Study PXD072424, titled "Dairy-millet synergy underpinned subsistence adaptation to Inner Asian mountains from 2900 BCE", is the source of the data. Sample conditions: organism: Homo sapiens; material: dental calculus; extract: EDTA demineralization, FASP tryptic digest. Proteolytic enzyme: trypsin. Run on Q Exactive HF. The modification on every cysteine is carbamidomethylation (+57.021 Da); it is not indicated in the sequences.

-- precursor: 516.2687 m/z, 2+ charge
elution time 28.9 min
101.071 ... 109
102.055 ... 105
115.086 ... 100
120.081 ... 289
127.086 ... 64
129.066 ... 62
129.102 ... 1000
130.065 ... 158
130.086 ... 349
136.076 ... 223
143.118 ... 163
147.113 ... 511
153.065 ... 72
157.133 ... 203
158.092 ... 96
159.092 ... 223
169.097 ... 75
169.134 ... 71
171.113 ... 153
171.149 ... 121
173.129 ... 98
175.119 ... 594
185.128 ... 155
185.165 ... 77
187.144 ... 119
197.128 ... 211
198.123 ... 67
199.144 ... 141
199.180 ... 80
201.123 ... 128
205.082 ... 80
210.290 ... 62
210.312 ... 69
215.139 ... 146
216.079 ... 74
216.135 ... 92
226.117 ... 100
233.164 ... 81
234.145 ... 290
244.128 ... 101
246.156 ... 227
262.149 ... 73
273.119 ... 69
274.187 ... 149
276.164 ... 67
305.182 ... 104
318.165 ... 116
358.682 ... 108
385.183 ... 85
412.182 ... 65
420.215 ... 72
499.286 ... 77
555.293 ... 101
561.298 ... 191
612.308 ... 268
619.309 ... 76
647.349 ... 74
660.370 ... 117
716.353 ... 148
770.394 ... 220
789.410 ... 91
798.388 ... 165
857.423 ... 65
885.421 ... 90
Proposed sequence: ELN(+0.98)IPTESK (medium, 80%)
Observed mass: 1030.523 Da
Peak identities: 102.06 is a1 | 129.10 is y1-H2O | 130.09 is y1-NH3 | 147.11 is y1 | 215.14 is a2 | 216.14 is y2-H2O | 234.15 is y2 | 770.39 is a7 | 798.39 is b7 | 857.42 is a8 | 885.42 is b8